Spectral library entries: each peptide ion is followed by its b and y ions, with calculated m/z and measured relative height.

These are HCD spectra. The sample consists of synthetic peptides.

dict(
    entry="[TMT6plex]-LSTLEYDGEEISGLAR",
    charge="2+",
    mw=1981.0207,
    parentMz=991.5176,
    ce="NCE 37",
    ms2=[(175.119, 350, "y1"), (246.156, 50, "y2"), (343.254, 430, "b1"), (359.240, 30, "y3"), (416.262, 80, "y4"), (430.286, 260, "b2"), (503.294, 50, "y5"), (531.334, 280, "b3"), (616.378, 200, "y6"), (644.418, 210, "b4"), (745.420, 190, "y7"), (773.461, 390, "b5"), (874.463, 20, "y8"), (931.484, 1000, "y9"), (936.524, 110, "b6"), (1046.511, 110, "y10"), (1051.551, 310, "b7"), (1108.572, 70, "b8"), (1209.575, 240, "y11"), (1237.615, 120, "b9"), (1338.617, 160, "y12"), (1366.658, 140, "b10"), (1451.701, 100, "y13"), (1479.742, 30, "b11"), (1552.749, 80, "y14"), (1566.774, 10, "b12"), (1623.795, 30, "b13"), (1639.781, 200, "y15"), (1807.916, 30, "b15")]
)

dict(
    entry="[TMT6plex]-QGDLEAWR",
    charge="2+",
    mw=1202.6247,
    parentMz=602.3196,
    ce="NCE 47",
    ms2=[(175.119, 1000, "y1"), (358.229, 230, "b1"), (361.198, 120, "y2"), (415.250, 70, "b2"), (432.235, 300, "y3"), (530.277, 930, "b3"), (561.278, 30, "y4"), (643.361, 220, "b4"), (674.362, 210, "y5"), (772.404, 270, "b5"), (843.441, 30, "b6"), (846.410, 30, "y7")]
)

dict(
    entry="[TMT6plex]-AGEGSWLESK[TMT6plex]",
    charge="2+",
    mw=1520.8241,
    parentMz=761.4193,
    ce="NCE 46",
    ms2=[(301.207, 720, "b1"), (358.229, 510, "b2"), (376.276, 410, "y1"), (463.308, 570, "y2"), (487.271, 780, "b3"), (544.293, 600, "b4"), (592.350, 280, "y3"), (631.325, 1000, "b5"), (705.434, 160, "y4"), (817.404, 300, "b6"), (891.514, 30, "y5"), (930.488, 80, "b7"), (978.546, 10, "y6"), (1035.567, 30, "y7"), (1059.531, 50, "b8"), (1146.563, 10, "b9"), (1221.631, 10, "y9")]
)

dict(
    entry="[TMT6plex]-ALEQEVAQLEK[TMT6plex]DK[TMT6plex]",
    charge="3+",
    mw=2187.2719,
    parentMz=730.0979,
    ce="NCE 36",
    ms2=[(301.207, 490, "b1"), (376.276, 1000, "y1"), (414.291, 330, "b2"), (424.784, 390, "y3(2+)"), (489.305, 150, "y4(2+)"), (491.303, 200, "y2"), (543.334, 410, "b3"), (545.847, 170, "y5(2+)"), (609.877, 170, "y6(2+)"), (645.395, 210, "y7(2+)"), (671.393, 190, "b4"), (694.929, 300, "y8(2+)"), (800.435, 540, "b5"), (823.480, 330, "y10(2+)"), (848.561, 160, "y3"), (888.001, 280, "y11(2+)"), (899.504, 310, "b6"), (907.009, 490, "b12(2+)"), (944.543, 300, "y12(2+)"), (970.541, 220, "b7"), (977.603, 170, "y4"), (1090.687, 130, "y5"), (1289.783, 140, "y7")]
)

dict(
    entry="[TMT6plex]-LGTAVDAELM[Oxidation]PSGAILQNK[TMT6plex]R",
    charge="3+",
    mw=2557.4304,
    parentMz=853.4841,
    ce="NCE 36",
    ms2=[(175.119, 154, "y1"), (343.254, 269, "b1"), (387.743, 38, "y4(2+)"), (400.276, 115, "b2"), (444.285, 38, "y5(2+)"), (500.827, 38, "y6(2+)"), (501.323, 231, "b3"), (536.345, 38, "y7(2+)"), (564.856, 115, "y8(2+)"), (572.361, 385, "b4"), (646.420, 38, "y3"), (656.899, 846, "y10(2+)"), (671.429, 308, "b5"), (730.416, 77, "y11(2+)"), (774.478, 115, "y4"), (786.456, 808, "b6"), (786.958, 38, "y12(2+)"), (857.493, 346, "b7"), (886.998, 77, "y14(2+)"), (887.562, 192, "y5"), (986.536, 1000, "b8"), (1000.646, 115, "y6"), (1099.620, 385, "b9"), (1108.599, 38, "y19(2+)"), (1128.705, 154, "y8"), (1215.737, 115, "y9"), (1246.655, 115, "b10"), (1312.790, 923, "y10")]
)

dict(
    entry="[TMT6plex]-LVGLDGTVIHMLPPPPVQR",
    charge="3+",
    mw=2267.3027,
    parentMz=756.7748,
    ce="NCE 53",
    ms2=[(175.119, 330, "y1"), (298.679, 40, "y5(2+)"), (303.178, 80, "y2"), (343.254, 1000, "b1"), (442.323, 660, "b2"), (499.344, 750, "b3"), (596.352, 390, "y5"), (612.428, 410, "b4"), (617.871, 30, "b10(2+)"), (693.404, 290, "y6"), (727.455, 810, "b5"), (784.477, 550, "b6"), (790.457, 360, "y7"), (885.524, 710, "b7"), (903.541, 60, "y8"), (984.593, 210, "b8"), (1034.582, 30, "y9"), (1097.677, 70, "b9")]
)